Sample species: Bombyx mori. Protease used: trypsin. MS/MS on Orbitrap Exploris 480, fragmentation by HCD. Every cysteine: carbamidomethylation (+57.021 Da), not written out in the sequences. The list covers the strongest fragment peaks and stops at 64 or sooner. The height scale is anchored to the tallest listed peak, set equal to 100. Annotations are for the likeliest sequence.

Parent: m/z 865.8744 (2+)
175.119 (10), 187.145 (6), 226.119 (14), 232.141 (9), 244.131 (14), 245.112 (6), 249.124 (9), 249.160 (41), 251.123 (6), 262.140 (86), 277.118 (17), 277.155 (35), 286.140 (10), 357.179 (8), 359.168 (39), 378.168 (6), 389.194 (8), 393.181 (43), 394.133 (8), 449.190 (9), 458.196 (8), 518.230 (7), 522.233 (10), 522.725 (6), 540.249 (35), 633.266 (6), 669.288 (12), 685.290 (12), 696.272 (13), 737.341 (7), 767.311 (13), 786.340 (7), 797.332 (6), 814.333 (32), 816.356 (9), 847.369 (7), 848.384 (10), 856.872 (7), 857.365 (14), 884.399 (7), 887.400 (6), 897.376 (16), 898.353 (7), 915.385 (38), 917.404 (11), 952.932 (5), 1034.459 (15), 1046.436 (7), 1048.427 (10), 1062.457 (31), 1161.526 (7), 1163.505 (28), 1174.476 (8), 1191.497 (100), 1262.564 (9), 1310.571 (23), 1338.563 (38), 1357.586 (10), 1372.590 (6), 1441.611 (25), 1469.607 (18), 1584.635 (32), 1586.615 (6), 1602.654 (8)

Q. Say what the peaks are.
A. 262.14 -> y2 +DK; 393.18 -> y3 +M; 540.25 -> y4 +F; 669.29 -> y5 +E; 816.36 -> y6 +F; 917.40 -> y7 +T; 1372.59 -> y10 +YYE; 359.17 -> b3 +RSD; 522.23 -> b4 +Y; 685.29 -> b5 +Y; 814.33 -> b6 +E; 915.39 -> b7 +T; 458.20 -> b7²⁺; 1062.46 -> b8 +F; 1191.50 -> b9 +E; 1338.56 -> b10 +F; 1469.61 -> b11 +M; 1584.64 -> b12 +D; 244.13 -> y2-H2O; 245.11 -> y2-NH3; 897.38 -> b7-H2O; 898.35 -> b7-NH3; 449.19 -> b7-H2O²⁺; 522.73 -> b8-H2O²⁺; 1174.48 -> b9-NH3; 786.34 -> a6; 1034.46 -> a8; 1163.51 -> a9; 1310.57 -> a10; 1441.61 -> a11; 856.87 -> precursor-H2O²⁺; 857.37 -> precursor-NH3²⁺; 249.12 -> int. TF; 277.12 -> int. FE; 378.17 -> int. ETF

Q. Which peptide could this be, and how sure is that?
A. RSDYYETFEFMDK
Certainty: confident, 99%

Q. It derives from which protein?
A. Isocitrate dehydrogenase [NADP] (692823, Q2F681), residues 385 to 397.

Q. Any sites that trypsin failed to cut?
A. 1; cleavage was missed after R1.